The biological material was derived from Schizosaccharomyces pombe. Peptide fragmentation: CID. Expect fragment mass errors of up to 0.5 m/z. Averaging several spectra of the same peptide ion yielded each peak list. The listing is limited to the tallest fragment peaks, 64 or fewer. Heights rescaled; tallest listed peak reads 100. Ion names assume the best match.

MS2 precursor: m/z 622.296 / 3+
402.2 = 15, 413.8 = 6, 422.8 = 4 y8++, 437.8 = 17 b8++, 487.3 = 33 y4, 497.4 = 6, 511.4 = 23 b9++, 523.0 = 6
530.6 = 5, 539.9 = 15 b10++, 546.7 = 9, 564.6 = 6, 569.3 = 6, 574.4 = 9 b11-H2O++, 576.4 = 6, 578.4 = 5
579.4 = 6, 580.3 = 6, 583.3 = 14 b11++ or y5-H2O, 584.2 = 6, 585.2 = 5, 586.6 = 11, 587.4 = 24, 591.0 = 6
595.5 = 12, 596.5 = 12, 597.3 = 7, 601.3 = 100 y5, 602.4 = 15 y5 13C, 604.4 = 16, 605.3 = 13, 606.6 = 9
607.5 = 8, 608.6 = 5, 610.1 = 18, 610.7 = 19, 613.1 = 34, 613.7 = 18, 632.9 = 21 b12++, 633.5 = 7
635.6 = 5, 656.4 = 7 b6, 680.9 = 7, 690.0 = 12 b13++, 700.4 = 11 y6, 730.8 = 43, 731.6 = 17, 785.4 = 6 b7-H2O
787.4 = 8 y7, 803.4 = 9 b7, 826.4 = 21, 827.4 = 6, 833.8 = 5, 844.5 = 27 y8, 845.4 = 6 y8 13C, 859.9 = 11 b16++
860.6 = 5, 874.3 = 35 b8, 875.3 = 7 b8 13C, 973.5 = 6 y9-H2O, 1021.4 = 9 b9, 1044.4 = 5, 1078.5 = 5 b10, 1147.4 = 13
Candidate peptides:
#1 TPESQLM(ox)AFGSVNPNEK (confidence 99%)
Molecular formula: C79H125N21O29S; Calculated mass: 1863.8673 Da; From protein: Putative glycine dehydrogenase (decarboxylating), mitochondrial (gcv2, Q09785); Species: Schizosaccharomyces pombe; Order taken from the database: T1-L6, P14-E16